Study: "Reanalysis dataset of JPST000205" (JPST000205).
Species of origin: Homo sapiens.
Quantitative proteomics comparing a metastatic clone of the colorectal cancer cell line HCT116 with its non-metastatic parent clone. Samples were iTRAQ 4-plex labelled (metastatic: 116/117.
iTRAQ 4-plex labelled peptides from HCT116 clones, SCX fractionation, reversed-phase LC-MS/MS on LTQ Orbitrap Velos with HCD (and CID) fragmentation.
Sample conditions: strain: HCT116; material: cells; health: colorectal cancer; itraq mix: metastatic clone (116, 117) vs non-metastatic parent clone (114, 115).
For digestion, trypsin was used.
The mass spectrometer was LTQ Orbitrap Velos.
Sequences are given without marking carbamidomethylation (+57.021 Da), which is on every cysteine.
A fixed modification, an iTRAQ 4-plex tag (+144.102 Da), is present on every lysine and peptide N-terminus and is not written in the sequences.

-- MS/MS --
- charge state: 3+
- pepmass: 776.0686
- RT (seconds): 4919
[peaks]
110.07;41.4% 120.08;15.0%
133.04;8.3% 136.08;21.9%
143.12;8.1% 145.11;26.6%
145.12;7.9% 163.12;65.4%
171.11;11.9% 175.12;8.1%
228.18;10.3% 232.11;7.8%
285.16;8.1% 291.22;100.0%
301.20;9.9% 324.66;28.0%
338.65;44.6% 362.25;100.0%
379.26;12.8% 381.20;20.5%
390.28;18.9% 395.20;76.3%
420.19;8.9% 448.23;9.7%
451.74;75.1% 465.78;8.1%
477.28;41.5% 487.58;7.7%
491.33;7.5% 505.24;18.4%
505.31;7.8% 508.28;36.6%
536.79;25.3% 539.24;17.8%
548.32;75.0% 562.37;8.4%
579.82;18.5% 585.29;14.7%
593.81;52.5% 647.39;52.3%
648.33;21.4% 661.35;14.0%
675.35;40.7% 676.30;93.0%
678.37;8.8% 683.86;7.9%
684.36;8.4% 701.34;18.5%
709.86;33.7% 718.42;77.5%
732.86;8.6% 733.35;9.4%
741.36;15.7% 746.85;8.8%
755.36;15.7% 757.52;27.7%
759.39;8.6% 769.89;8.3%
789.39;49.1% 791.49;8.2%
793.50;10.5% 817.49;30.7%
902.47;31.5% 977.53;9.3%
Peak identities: immonium H (110.07) | immonium C(cam) (133.04) | immonium Y (136.08) | int. LG-CO (143.12) | whole tag (145.11) | int. LG (171.11) | int. LGN (285.16) | y1 (291.22) | b4++ (338.65) | y2 (362.25) | b5++ (395.20) | int. LGNY (448.23) | b6++ (451.74) | y3 (477.28) | b7++ (508.28) | b8++ (536.79) | b3 (539.24) | y4 (548.32) | b9++ (593.81) | y5 (647.39) | b10++ (675.35) | b4 (676.30) | y6 (718.42) | b11-NH3++ (746.85) | b11++ (755.36) | b5 (789.39) | y7 (817.49) | b6 (902.47) | y8 (977.53)
Assignment: AYCHILLGNYCVAVADAK
Conf.: 99%
Chemical formula: C98[13C]6H164N26[15N]2O28S2
Mass error: -0.6 ppm
Share of listed intensity explained: 70%
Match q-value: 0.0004
Species: Homo sapiens